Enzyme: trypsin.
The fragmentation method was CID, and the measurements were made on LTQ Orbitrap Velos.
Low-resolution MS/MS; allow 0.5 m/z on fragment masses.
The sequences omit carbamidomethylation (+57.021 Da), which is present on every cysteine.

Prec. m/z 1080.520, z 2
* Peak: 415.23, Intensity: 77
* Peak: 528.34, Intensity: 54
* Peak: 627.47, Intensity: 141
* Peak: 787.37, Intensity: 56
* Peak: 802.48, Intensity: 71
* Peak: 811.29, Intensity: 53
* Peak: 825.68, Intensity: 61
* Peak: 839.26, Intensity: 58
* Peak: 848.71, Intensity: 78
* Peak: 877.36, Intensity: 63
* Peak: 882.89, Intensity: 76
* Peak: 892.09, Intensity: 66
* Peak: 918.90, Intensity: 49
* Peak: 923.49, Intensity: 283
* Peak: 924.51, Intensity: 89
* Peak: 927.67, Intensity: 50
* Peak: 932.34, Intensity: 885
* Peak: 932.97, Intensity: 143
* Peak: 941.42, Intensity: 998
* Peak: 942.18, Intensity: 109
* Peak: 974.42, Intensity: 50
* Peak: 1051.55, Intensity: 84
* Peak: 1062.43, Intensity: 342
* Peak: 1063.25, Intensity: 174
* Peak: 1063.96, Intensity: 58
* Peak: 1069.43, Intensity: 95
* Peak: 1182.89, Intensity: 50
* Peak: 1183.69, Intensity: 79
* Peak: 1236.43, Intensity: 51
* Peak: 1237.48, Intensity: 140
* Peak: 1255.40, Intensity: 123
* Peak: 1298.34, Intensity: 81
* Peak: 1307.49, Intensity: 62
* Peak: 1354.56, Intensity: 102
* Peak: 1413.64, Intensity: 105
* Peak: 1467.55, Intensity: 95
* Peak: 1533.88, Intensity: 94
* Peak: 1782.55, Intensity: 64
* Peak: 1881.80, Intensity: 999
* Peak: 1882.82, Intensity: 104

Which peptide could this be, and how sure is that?
1) VITAGGKPEACVDDGPQSVPY (confident)

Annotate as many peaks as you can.
1881.80 b19 | 941.42 b19++ | 627.47 b7 | 1413.64 b14 | 1882.82 b19 iso1 | 1533.88 y14 | 1298.34 b13 | 1183.69 b12 | 892.09 b18++ | 1307.49 y12 | 825.68 a9 | 1236.43 y11 | 974.42 y19++